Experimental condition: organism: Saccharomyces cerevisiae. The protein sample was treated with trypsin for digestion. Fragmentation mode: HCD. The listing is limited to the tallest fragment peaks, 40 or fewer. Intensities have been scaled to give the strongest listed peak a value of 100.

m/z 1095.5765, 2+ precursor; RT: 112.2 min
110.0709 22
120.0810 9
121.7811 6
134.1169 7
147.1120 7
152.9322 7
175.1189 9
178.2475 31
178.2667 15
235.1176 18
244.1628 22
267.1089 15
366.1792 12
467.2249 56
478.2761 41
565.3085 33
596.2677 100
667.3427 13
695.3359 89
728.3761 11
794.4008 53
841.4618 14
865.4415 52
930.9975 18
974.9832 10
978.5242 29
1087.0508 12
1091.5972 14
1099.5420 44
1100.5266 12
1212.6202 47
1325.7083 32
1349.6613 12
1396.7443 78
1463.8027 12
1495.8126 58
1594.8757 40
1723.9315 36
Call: (ac)-SSIHEVVALIEELYSPHPK (0.99)
Modified residues: acetylation on the N-terminus
Calculated mass: 2189.1368 Da
Precursor mass error: +0.7 ppm
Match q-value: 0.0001
Observed mass: 2189.138 Da
Order taken from the database: S1-I3, P16-H17
Labelled peaks: 596.27 b5, 695.34 b6, 1396.74 y12, 1495.81 y13, 467.22 b4, 794.40 b7, 865.44 b8, 1212.62 y10, 1099.54 y9, 478.28 y4, 1594.88 y14, 1723.93 y15, 565.31 y5, 1325.71 y11, 978.52 b9, 110.07 H immonium, 244.16 y2, 931.00 y16^2, 235.12 PH internal, 267.11 HE internal, 1091.60 b10, 841.46 y7, 667.34 a6, 1087.05 parent-NH3^2, 366.18 HEV internal, 728.38 y6, 147.11 y1